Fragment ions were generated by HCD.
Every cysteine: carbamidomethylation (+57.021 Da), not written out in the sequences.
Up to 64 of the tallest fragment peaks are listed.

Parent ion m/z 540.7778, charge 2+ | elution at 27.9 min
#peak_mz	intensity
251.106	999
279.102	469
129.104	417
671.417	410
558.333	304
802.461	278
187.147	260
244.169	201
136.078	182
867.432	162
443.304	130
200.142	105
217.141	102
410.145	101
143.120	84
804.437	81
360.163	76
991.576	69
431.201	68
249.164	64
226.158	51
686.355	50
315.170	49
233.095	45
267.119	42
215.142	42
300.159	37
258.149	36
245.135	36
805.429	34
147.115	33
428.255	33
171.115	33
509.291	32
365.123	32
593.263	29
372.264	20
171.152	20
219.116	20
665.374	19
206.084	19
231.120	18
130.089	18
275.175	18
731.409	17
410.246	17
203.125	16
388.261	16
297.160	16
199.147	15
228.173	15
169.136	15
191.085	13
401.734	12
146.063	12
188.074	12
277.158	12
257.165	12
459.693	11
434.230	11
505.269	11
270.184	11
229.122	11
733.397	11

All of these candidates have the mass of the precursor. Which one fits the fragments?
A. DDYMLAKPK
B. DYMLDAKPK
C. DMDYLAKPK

The answer is B. The b and y ions that match come to 4 for A, 10 for B and 4 for C.

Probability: 99%
Marked peaks:
147.115  y1 +K
244.169  y2 +P
372.264  y3 +K
443.304  y4 +A
558.333  y5 +D
671.417  y6 +L
802.461  y7 +M
401.734  y7 2+
279.102  b2 +DY
410.145  b3 +M
129.104  y1-H2O
130.089  y1-NH3
226.158  y2-H2O
251.106  a2
200.142  AK internal
217.141  ML-CO internal
229.122  LD internal
245.135  ML internal
300.159  LDA internal
315.170  DAK internal
360.163  MLD internal
428.255  LDAK internal
431.201  MLDA internal
136.078  Y immonium